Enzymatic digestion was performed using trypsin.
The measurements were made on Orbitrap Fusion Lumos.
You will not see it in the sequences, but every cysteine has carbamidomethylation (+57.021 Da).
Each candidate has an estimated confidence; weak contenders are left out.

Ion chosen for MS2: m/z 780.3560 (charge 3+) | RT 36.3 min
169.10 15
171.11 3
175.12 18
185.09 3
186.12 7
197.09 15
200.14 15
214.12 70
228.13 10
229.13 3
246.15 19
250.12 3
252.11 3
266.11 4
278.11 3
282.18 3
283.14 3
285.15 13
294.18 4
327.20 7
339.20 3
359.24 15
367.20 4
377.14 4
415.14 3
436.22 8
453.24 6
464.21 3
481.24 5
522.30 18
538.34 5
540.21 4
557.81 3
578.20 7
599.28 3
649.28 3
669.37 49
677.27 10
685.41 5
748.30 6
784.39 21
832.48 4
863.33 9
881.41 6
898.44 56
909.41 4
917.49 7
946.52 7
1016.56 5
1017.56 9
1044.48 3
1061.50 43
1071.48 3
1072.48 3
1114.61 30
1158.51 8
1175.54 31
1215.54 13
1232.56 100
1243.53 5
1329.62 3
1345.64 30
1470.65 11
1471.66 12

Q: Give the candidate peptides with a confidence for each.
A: HNM(+31.99)YVADCTTPANFFHLLR
How sure: high
Competing matches: nothing close

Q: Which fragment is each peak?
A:
ion	m/z
y1	175.12
b2	252.11
b3	415.14
y4	538.34
y9++	557.81
b4	578.20
a5	649.28
b5	677.27
y5	685.41
b6	748.30
y6	832.48
b7	863.33
y7	946.52
y8	1017.56
y17++	1044.48
y9	1114.61

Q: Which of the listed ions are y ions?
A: y1, y4, y5, y6, y7, y8, y9 and y17.

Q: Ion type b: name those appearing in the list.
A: b2, b3, b4, b5, b6 and b7.

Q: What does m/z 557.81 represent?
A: m/z 557.81 = y9++; the last 9 residues (PANFFHLLR), charge 2+.